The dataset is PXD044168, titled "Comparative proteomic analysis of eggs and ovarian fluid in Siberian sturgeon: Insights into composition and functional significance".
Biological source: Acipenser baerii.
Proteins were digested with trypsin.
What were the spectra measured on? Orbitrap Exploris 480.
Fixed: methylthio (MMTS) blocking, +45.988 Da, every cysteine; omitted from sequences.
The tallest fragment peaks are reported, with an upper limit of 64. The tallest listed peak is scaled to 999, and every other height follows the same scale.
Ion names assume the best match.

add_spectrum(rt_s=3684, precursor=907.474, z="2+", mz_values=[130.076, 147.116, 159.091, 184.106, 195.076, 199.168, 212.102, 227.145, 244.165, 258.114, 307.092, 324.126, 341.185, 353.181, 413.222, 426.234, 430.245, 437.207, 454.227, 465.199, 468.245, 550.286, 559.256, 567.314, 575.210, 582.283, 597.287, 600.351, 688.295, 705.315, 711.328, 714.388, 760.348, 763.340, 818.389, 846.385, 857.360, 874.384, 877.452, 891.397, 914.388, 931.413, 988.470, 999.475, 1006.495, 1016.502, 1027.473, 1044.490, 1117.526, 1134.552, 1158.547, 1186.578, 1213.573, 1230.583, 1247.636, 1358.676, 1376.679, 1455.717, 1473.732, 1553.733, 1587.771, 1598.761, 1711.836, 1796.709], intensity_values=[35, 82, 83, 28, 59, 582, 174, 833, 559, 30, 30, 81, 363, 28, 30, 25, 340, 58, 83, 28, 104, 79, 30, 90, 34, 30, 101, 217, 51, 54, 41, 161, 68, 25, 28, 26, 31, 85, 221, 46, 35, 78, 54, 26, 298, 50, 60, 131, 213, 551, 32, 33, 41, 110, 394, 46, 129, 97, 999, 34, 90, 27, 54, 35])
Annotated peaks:
244.165: y2 +PK
430.245: y3 +W
600.351: y5 +GI
714.388: y6 +N
877.452: y7 +Y
1006.495: y8 +E
1134.552: y9 +Q
1247.636: y10 +I
1376.679: y11 +E
1473.732: y12 +P
1587.771: y13 +N
567.314: b5
413.222: y3-NH3
1117.526: y9-NH3
1358.676: y11-H2O
1455.717: y12-H2O
550.286: b5-NH3
184.106: internal-NP-CO
212.102: internal-NP
454.227: internal-LNPE
468.245: internal-PEIQ
597.287: internal-PEIQE
760.348: internal-PEIQEY
159.091: imm. W
Leading candidate: ILNPEIQEYNGIWPK [very high, 99%]
Modified residues: none | Monoisotopic mass: 1812.9410 Da | Intensity explained: 59% | Backbone bonds with an ion: 11 of 14 | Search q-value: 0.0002 | Precursor neutral mass: 1812.933 Da | Residues the ladder does not order: G11-I12, P14-K15